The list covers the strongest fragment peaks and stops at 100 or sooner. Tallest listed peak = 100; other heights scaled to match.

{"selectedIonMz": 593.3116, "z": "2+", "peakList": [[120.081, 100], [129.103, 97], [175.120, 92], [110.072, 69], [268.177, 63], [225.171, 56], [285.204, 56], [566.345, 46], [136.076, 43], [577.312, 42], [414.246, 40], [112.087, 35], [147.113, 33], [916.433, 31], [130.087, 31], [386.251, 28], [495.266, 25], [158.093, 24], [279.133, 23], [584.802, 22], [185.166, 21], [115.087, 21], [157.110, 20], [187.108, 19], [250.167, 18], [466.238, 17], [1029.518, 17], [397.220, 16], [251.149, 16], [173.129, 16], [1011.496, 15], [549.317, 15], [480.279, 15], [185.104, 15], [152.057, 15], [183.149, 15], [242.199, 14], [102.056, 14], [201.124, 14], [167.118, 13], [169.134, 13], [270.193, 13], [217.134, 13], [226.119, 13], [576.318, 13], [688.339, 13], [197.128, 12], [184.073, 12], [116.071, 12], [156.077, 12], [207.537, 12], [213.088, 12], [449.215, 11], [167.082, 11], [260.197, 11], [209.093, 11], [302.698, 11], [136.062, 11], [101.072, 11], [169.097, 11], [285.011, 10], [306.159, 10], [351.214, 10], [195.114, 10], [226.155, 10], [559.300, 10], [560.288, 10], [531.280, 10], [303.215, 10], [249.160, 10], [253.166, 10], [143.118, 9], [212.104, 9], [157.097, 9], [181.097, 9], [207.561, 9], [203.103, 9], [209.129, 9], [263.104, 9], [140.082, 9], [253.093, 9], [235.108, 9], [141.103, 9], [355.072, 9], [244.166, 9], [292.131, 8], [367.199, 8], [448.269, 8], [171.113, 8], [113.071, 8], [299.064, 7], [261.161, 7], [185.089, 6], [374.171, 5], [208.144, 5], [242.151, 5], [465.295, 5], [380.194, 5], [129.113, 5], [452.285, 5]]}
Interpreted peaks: {"112.087": "immonium R-17", "129.113": "a1", "157.110": "y1-18", "158.093": "y1-17", "175.120": "y1", "242.199": "a2", "253.166": "b2-17", "270.193": "b2", "480.279": "b4-18", "584.802": "p-17^2", "688.339": "y7", "916.433": "y9", "1029.518": "y10"}
Putative peptide: RLPMGVNAGDR
Reliability: 90%
Chemical formula: C48H84N18O15S | Calculated monoisotopic mass: 1184.6084 Da | Explained intensity: 17% | Bonds covered: 4 of 10 | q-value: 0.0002 | Protein match: Chaperonin (NCU04334, Q7RX42) | Species: Neurospora crassa | Order taken from the database: P3-M4, G5-D10

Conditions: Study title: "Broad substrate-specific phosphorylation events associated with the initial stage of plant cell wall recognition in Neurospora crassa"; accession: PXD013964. Sample: Neurospora crassa. Recorded for this sample: strain: FGSC 2489; genotype: wild type; medium: Vogel's salts, pre-grown on 2% sucrose; treatment: glucomannodextrins; dose: 2 mM; time: 2 minute; extract: IMAC phosphopeptide enrichment. The enzyme used for digestion was trypsin. Acquisition instrument: Q Exactive.